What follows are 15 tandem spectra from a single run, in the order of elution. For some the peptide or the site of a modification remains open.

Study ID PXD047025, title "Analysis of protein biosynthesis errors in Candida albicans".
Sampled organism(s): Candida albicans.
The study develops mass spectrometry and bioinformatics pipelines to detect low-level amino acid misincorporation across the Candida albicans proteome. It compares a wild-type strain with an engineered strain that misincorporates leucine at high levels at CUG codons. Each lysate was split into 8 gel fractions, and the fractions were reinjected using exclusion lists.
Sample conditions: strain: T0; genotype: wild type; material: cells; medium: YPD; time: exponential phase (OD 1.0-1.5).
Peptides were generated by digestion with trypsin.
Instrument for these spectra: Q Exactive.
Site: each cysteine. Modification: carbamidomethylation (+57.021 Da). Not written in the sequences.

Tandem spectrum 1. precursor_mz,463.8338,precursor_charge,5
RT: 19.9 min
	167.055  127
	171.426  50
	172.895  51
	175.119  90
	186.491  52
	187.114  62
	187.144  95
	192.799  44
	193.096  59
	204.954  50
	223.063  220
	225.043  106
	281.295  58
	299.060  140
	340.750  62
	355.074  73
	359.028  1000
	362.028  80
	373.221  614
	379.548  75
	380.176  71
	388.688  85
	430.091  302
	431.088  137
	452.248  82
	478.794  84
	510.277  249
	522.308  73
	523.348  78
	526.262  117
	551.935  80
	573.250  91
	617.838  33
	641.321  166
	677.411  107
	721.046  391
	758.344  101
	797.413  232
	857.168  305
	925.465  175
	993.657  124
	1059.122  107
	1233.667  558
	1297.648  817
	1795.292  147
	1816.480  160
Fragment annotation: 1297.648 [y11+], 373.221 [y3+], 510.277 [y4+], 797.413 [y7+], 925.465 [y8+], 641.321 [y5+], 187.144 [a2+], 175.119 [y1+], 187.114 [y3++]
Suggested sequence: ITGGNDKQGFPM[+15.9949]KQGVMHPTR, 0.90
Calculated monoisotopic mass: 2314.1311 Da | Species: Candida albicans

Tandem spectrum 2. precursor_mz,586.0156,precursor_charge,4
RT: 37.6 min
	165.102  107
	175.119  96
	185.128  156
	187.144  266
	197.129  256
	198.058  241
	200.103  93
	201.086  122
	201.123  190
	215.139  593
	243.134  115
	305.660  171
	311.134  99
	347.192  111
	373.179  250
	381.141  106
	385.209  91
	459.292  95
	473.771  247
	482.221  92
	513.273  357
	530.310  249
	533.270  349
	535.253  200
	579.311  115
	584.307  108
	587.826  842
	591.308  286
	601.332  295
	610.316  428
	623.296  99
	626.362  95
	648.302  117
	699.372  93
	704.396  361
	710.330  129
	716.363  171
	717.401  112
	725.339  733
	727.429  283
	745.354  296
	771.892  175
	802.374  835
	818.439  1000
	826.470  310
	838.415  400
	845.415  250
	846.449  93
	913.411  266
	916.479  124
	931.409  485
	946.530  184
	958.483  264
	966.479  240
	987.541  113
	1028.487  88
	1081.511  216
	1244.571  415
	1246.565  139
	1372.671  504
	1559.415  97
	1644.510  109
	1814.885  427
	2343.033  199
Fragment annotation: 725.339 [y5+], 1372.671 [y11+], 610.316 [y4+], 1814.885 [y16+], 1244.571 [y10+], 838.415 [y6+], 966.479 [y8+], 1081.511 [y9+], 771.892 [y13++], 305.660 [y4++]
Suggested sequence: M[+15.9949]M[+15.9949]MTSGQAVKYDGALDCFRK, 0.40; else M[+15.9949]MM[+15.9949]TSGQAVKYDGALDCFRK, 0.30; else MM[+15.9949]M[+15.9949]TSGQAVKYDGALDCFRK, 0.25
The doubt is over which residue is modified.
Species: Candida albicans

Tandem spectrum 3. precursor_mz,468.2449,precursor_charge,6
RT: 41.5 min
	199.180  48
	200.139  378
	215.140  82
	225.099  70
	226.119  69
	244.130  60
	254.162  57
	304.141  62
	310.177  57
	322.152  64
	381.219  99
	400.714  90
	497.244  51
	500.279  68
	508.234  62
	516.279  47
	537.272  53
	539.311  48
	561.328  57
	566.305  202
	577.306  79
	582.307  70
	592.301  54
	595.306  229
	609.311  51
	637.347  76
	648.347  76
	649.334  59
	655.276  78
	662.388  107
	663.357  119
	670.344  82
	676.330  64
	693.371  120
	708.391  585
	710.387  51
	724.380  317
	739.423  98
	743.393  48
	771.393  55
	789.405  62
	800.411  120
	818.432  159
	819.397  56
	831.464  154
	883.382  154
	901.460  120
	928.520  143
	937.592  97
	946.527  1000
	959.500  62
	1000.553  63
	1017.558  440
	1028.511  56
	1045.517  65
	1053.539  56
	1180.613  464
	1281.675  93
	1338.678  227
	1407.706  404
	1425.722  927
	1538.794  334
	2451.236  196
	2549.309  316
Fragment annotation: 946.527 [y9+], 1425.722 [y14+], 1180.613 [y11+], 1017.558 [y10+], 1407.706 [y14-H2O+], 1538.794 [y15+], 2549.309 [y23+], 1338.678 [y13+], 566.305 [PRPSAG internal], 831.464 [y8-H2O+], 928.520 [y9-H2O+], 693.371 [y7+], 381.219 [y3+], 1281.675 [y12+], 577.306 [b6+], 225.099 [SH internal], 582.307 [y11-NH3++], 226.119 [AGP internal], 500.279 [y10-H2O++], 322.152 [PSH internal], 676.330 [y7-NH3+], 508.234 [PSHW internal], 304.141 [PSH-H2O internal], 244.130 [DK internal], 254.162 [PR internal], 743.393 [y20+++]
Suggested sequence: LAAPSHWM[+15.9949]LDKLSGTYAPRPSAGPHK, 0.90
Calculated monoisotopic mass: 2803.4228 Da

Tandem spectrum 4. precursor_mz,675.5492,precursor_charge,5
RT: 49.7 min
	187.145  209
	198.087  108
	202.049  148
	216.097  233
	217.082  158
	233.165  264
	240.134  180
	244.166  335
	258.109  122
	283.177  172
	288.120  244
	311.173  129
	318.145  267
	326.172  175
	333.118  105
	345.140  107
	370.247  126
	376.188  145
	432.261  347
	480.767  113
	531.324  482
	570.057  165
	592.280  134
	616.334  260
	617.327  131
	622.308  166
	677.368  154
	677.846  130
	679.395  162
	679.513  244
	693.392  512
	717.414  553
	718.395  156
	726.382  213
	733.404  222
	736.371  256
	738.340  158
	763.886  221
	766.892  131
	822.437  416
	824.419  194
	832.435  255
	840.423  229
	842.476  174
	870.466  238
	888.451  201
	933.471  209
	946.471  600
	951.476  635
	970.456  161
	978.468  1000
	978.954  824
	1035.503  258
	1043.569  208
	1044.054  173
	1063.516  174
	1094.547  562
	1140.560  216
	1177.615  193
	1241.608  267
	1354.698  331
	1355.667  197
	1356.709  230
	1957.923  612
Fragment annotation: 951.476 [y8+], 693.392 [y6+], 822.437 [y7+], 733.404 [b13++], 1140.560 [y21-H2O++], 933.471 [y8-H2O+], 240.134 [b2-NH3+], 842.476 [b8+], 370.247 [b3+]
Suggested sequence: KQIGTDAKHPLYLVFHGGSGSTQEEFNTAIK, 0.60

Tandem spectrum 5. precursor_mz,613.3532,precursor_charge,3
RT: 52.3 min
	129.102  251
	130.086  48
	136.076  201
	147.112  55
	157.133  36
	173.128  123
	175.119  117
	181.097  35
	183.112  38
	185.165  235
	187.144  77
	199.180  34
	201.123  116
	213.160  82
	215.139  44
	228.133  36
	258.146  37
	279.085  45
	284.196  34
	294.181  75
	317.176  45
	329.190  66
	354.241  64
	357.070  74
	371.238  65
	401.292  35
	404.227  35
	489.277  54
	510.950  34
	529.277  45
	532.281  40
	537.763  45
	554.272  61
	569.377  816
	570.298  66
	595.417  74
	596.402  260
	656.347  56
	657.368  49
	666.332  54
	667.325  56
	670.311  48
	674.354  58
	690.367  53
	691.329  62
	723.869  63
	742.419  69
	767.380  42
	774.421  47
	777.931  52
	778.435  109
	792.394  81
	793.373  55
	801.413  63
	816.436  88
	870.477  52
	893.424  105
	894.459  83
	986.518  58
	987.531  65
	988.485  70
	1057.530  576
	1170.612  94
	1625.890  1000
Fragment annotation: 1625.890 [y15+], 569.377 [y5+], 185.165 [a2+], 175.119 [y1+], 213.160 [b2+], 742.419 [y13++], 777.931 [y14++], 401.292 [y3+], 284.196 [b3+]
Suggested sequence: VLAATNRVDTLDPALLR, 0.60

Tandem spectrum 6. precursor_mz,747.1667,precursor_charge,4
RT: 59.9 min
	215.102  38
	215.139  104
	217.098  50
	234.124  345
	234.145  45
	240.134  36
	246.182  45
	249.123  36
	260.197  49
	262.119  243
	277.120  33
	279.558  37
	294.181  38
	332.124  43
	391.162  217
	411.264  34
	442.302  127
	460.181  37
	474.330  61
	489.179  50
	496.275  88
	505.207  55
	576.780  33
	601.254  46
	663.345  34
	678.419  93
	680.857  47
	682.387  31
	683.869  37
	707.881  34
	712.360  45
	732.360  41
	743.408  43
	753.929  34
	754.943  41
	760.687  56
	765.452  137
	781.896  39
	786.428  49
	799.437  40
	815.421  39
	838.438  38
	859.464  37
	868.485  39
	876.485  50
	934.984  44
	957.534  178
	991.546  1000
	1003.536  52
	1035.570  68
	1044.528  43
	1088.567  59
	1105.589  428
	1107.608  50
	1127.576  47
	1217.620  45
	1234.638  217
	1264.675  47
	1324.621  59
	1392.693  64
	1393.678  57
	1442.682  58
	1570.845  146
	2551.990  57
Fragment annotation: 1570.845 [y15+], 442.302 [y4+], 215.139 [b2+], 680.857 [y13++], 246.182 [y2+], 815.421 [y23+++], 411.264 [b4-H2O+]
Suggested sequence: TLTIIKDDITLSTPLHM[+15.9949]AAANGHLPVVK, 0.60

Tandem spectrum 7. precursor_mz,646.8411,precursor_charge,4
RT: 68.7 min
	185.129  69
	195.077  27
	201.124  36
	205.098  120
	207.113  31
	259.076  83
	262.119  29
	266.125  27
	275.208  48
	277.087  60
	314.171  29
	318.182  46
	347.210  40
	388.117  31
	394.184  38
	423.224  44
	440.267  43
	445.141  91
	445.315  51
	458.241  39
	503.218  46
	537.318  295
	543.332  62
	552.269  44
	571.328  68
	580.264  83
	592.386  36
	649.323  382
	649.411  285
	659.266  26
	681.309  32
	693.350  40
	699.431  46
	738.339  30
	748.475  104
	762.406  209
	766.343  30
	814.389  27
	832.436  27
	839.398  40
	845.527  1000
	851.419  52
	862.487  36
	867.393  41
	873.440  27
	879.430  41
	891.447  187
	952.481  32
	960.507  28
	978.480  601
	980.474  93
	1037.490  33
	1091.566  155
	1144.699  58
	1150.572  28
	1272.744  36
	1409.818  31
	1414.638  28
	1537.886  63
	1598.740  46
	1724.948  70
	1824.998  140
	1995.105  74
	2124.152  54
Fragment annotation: 845.527 [y8+], 649.411 [y6+], 1824.998 [y16+], 748.475 [y7+], 1995.105 [y18+], 185.129 [b2+], 571.328 [PVGFGI internal], 1537.886 [y14+], 1144.699 [y10+], 2124.152 [y19+], 445.315 [y4+], 275.208 [y2+], 318.182 [FGI internal], 458.241 [GLTW internal], 394.184 [GAHQ internal], 1272.744 [y11+], 592.386 [y5+], 862.487 [y15++], 1409.818 [y12+], 314.171 [b3+], 262.119 [GFG internal], 266.125 [GAH internal]
Suggested sequence: AIEM[+15.9949]EGLTWGAHQWIPVGFGIKK, 0.99
Calculated monoisotopic mass: 2583.3308 Da | Species: Candida albicans

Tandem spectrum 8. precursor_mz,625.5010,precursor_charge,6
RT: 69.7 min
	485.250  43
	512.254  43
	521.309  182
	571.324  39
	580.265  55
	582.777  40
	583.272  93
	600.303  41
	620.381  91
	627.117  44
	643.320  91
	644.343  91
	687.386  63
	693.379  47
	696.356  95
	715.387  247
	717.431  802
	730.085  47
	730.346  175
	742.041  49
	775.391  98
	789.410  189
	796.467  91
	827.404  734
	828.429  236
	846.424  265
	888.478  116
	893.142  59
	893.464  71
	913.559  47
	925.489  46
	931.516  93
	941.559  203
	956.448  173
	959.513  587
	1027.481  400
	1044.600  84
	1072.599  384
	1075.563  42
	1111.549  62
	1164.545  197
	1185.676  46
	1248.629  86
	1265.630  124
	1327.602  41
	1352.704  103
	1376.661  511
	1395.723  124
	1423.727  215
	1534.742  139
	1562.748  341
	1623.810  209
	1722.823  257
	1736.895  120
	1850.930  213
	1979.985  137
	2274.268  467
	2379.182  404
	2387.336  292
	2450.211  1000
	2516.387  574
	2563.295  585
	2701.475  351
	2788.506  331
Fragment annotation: 2450.211 [y22+], 827.404 [y7+], 959.513 [b9+], 2563.295 [y23+], 2379.182 [y21+], 1027.481 [y9+], 1072.599 [b10+], 1722.823 [y15+], 1850.930 [y16+], 1164.545 [y10+], 789.410 [b7+], 730.346 [y6+], 956.448 [y8+], 1979.985 [y17+], 888.478 [b8+], 931.516 [b26+++], 643.320 [y5+], 1044.600 [a10+], 1185.676 [b11+], 485.250 [y3+], 1327.602 [y11+], 582.777 [y10++]
Suggested sequence: LMSRPFGVALLIAGVDKEKGPQLYHAEPSGTFYR, 0.99
Calculated monoisotopic mass: 3746.9607 Da | Species: Candida albicans
Another precursor seems to contribute: AVASSGQELSVEERNLLSVAYKNVIGARR, charge 5, m/z 624.14; its peaks: 2274.268 [y20+], 2516.387 [y22+], 2701.475 [y24+], 2788.506 [y25+]

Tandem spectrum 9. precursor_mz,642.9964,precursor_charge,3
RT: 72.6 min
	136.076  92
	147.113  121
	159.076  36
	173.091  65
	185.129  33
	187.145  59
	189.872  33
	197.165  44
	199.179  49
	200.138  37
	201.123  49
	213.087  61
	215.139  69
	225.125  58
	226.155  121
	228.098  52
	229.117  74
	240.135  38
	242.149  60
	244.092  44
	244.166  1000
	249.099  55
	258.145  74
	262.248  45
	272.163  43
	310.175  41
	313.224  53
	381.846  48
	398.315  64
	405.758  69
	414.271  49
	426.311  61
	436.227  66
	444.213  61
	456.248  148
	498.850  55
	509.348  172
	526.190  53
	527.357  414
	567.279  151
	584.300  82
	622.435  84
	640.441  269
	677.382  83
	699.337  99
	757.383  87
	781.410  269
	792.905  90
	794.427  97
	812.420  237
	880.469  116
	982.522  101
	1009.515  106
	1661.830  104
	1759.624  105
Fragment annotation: 244.166 [a3+], 781.410 [y6+], 567.279 [y4+], 147.113 [y1+], 880.469 [y7+], 1009.515 [y8+], 136.076 [Y immonium], 173.091 [b2+], 272.163 [b3+], 310.175 [y2+]
Suggested sequence: TAVVDGVFEEVTLEQYK, 0.95
Calculated monoisotopic mass: 1925.9622 Da | Species: Candida albicans

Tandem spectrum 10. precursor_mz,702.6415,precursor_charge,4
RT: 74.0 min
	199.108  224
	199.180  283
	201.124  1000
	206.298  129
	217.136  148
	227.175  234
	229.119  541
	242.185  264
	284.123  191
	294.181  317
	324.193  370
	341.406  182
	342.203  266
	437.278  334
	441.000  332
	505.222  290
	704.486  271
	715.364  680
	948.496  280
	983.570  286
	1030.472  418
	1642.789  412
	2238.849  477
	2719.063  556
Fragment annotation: 201.124 [a2+], 715.364 [y6+], 229.119 [b2+], 1030.472 [y9+], 324.193 [b3-H2O+], 437.278 [b4-H2O+], 505.222 [y4+], 199.180 [LL-CO internal], 342.203 [b3+], 242.185 [LK internal], 227.175 [LL internal], 199.108 [PT internal], 284.123 [PDA internal]
Suggested sequence: EVLLFPTLKPDALVLKGEEPLKDEN, 0.60

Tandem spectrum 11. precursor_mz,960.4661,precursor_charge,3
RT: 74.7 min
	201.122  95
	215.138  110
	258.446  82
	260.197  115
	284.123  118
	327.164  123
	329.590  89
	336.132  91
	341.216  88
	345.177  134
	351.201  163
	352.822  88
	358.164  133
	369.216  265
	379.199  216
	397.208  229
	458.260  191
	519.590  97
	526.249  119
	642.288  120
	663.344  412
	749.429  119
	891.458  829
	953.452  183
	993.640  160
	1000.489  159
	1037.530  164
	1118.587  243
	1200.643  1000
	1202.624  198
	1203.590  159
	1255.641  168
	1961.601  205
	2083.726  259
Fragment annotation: 891.458 [y7+], 369.216 [a4+], 1118.587 [y9+], 397.208 [b4+], 379.199 [b4-H2O+], 953.452 [b9+], 1255.641 [y10+], 358.164 [IED internal], 526.249 [b5+], 284.123 [b3+], 260.197 [y2+]
Suggested sequence: [-17.0265]-QATIEDIQAMQNANLHNLPENYQLK, 0.90
Calculated monoisotopic mass: 2878.3920 Da | Species: Candida albicans

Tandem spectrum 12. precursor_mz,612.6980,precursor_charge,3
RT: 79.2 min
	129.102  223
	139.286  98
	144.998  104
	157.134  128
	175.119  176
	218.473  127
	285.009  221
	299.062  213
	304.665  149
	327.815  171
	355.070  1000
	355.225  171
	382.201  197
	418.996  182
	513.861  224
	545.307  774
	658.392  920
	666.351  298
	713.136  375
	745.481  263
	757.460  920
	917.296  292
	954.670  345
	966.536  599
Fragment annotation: 658.392 [y5+], 757.460 [y6+], 545.307 [y4+], 966.536 [b9+], 175.119 [y1+]
Suggested sequence: LGPHTIVTFLVLEQLR, 0.90
Calculated monoisotopic mass: 1835.0669 Da | Species: Candida albicans

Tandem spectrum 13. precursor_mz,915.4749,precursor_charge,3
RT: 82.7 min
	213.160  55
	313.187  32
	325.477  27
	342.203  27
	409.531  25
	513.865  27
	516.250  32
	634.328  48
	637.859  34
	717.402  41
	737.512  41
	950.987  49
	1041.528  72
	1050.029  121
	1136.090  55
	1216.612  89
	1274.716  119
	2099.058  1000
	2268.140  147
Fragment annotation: 2099.058 [y19+], 1050.029 [y19++], 1216.612 [y22++], 1041.528 [y19-NH3++], 950.987 [y17++], 717.402 [y6+], 516.250 [b5-NH3+], 313.187 [b3+]
Suggested sequence: AIQYGIPTPAFSTALAFYDGLRSER, 0.60

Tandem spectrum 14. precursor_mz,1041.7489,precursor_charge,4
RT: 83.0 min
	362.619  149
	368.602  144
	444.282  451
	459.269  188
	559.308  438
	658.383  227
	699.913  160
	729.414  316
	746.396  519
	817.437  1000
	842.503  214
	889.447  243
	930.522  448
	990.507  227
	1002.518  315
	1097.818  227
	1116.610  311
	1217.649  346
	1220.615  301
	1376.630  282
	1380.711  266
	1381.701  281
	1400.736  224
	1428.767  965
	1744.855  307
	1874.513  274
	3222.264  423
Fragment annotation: 444.282 [y4+], 559.308 [y5+], 729.414 [y7+], 1002.518 [y9+], 1381.701 [y25-H2O++], 658.383 [y6+], 842.503 [y8+]
Suggested sequence: ETFLFTSESVGEGHPDKICDQVSDAILDACLAVDPLSK, 0.60
Another precursor seems to contribute: FAEKDAQVLFASTDSEYTWLAWTNVAR, charge 3, m/z 1040.51; its peaks: 459.269 [y4+], 746.396 [y6+], 817.437 [y7+], 889.447 [b8+], 930.522 [y8+], 1217.649 [y10+], 1380.711 [y11+]

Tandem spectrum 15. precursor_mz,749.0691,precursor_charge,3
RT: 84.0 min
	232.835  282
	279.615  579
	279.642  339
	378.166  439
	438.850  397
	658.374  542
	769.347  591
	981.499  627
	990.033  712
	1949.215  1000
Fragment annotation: 981.499 [y8+], 658.374 [y6+], 378.166 [DYV internal]
Suggested sequence: LGLDYVDLYLVHWPVSIDK, 0.60